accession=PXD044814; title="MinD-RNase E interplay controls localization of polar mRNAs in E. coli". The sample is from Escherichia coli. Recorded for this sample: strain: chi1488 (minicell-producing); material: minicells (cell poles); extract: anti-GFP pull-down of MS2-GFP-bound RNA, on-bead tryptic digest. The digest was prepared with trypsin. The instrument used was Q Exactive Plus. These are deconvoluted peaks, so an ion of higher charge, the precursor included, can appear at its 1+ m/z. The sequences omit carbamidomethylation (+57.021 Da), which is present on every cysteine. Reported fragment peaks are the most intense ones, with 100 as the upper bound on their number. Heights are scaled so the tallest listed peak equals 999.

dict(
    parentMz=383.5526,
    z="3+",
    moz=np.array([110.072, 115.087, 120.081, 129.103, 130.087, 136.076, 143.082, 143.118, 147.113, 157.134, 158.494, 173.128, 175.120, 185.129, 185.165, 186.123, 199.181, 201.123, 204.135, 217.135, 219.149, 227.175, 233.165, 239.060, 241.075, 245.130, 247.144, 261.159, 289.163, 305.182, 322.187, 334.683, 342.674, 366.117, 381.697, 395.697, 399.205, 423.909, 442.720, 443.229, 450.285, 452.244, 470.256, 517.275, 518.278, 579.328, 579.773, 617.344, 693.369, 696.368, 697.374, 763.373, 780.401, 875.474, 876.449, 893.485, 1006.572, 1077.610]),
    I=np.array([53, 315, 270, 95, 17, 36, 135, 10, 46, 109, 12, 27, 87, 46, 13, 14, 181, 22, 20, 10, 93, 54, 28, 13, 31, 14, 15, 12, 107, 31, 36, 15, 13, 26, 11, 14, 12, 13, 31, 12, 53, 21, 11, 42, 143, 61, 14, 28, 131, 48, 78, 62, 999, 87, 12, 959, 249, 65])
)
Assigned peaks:
175.120  y1 +R
322.187  y2 +F
450.285  y3 +K
579.328  y4 +E
693.369  y5 +N
780.401  y6 +S
893.485  y7 +L
1006.572  y8 +I
1077.610  y9 +A
143.082  b2 +AA
217.135  y3-NH3++
763.373  y6-NH3
381.697  y6-H2O++
875.474  y7-H2O
115.087  a2
157.134  internal-AI-CO
173.128  internal-LS-CO
185.129  internal-AI
199.181  internal-IL-CO
201.123  internal-LS
227.175  internal-IL
120.081  imm. F
Peptide matches:
* AAILSNEKFR, probability 99%
PTMs: none | Elemental formula: C51H85N15O15 | Calculated mass: 1147.6350 Da | Intensity explained: 77% | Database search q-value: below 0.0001 | Protein match: Beta sliding clamp (dnaN, P0A990) | Protein positions: 270-279 | Order not fixed by the main ion series: none